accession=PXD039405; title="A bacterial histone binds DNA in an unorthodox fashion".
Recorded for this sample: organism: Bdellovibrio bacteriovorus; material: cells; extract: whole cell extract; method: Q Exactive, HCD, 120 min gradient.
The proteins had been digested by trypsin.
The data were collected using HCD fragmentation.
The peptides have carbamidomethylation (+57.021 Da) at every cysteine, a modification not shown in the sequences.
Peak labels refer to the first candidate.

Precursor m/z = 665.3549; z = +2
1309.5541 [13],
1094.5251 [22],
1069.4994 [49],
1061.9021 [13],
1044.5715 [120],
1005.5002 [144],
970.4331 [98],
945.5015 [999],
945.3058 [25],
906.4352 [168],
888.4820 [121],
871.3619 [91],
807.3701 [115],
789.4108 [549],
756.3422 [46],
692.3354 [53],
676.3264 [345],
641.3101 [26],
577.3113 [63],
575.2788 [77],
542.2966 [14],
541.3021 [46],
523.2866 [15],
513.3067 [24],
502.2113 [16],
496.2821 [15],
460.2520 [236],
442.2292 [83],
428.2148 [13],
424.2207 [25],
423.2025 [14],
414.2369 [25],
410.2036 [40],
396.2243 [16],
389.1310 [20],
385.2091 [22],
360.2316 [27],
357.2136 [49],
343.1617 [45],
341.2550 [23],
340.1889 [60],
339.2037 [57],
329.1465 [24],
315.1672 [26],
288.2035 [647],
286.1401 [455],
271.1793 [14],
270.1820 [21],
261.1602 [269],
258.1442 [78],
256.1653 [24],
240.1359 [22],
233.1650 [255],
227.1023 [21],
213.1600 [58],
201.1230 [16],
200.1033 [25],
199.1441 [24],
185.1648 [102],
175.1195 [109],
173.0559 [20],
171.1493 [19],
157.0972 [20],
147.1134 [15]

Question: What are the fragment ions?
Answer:
175.1195  y1 +R
288.2035  y2 +I
460.2520  y4 +GD
575.2788  y5 +D
676.3264  y6 +T
789.4108  y7 +I
888.4820  y8 +V
945.5015  y9 +G
1044.5715  y10 +V
173.0559  b2 +GD
286.1401  b3 +L
385.2091  b4 +V
442.2292  b5 +G
541.3021  b6 +V
271.1793  y2-NH3
424.2207  b5-H2O
523.2866  b6-H2O
258.1442  a3
357.2136  a4
414.2369  a5
513.3067  a6
157.0972  VG internal
185.1648  LV-CO internal
213.1600  LV internal
256.1653  VGV internal
270.1820  LVG internal
389.1310  TDGD internal

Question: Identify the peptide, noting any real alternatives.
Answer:
1. GDLVGVITDGDIR [0.99]
Further peaks fit a co-eluting peptide: FLVVDDFATM[Oxidation]R, charge 2, m/z 665.33; its peaks: b2 261.1602, b3 360.2316, y3 423.2025, y5 641.3101, y7 871.3619, y8 970.4331, y9 1069.4994